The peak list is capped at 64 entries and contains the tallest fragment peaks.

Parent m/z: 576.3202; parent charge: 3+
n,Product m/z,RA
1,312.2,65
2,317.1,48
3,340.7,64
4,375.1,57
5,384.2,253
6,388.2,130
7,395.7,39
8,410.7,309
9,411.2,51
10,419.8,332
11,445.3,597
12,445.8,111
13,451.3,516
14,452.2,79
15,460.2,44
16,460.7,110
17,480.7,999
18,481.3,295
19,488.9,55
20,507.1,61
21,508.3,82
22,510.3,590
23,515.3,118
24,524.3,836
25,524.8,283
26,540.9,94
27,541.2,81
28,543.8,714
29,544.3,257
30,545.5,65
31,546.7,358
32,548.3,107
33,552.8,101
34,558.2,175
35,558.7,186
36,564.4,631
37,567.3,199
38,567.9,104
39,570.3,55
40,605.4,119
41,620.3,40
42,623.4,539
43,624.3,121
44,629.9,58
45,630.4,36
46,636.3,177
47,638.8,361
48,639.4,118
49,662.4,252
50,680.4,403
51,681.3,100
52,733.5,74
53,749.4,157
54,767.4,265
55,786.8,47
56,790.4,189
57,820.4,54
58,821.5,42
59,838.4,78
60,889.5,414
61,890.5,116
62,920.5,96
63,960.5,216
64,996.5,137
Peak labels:
b7++	480.7
b8++	524.3
b9-H2O++	543.8
b6++	445.3
y3	623.4
y1	451.3
b6	889.5
y4	680.4
b11++	638.8
y6++	419.8
y5	767.4
y5++	384.2
y4-H2O	662.4
b7	960.5
b5	790.4
y5-H2O	749.4
y3 13C	624.3
y3-H2O	605.4
b8-H2O++	515.3
b6 13C	890.5
b9++	552.8
y4 13C	681.3
y7-NH3	920.5
y2	508.3
y1 13C	452.2
y6	838.4
b4	733.5
y3++	312.2
y4++	340.7
b11-H2O++	629.9
y8-H2O++	488.9
y6-H2O	820.4
y7-H2O++	460.2
b3	620.3
Potential peptides:
1. [TMTpro]-EADLGVASGN[Deamidated]GK[TMTpro] | 0.99
Molecular formula: C61[13C]14H125N15[15N]4O26; Monoisotopic mass: 1725.9394 Da; Matched intensity: 63%; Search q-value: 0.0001; From protein: 4-hydroxy-3-methylbut-2-en-1-yl diphosphate synthase (flavodoxin) (ispG, A0A291QKR2); Protein positions: 329-340; Taxon: Streptomyces formicae; Stretches of unproven order: E1-D3

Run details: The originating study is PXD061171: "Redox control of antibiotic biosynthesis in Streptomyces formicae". The material is from Streptomyces formicae. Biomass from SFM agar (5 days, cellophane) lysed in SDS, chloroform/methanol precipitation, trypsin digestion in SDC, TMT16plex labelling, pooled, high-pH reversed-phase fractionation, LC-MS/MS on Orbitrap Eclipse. The sample: material: whole-cell biomass; medium: SFM agar; time: 5 days growth. The digesting enzyme was trypsin. Peptides were fragmented with CID and the spectra were recorded on Orbitrap Eclipse. MS2 resolution: low (0.5 m/z tolerance).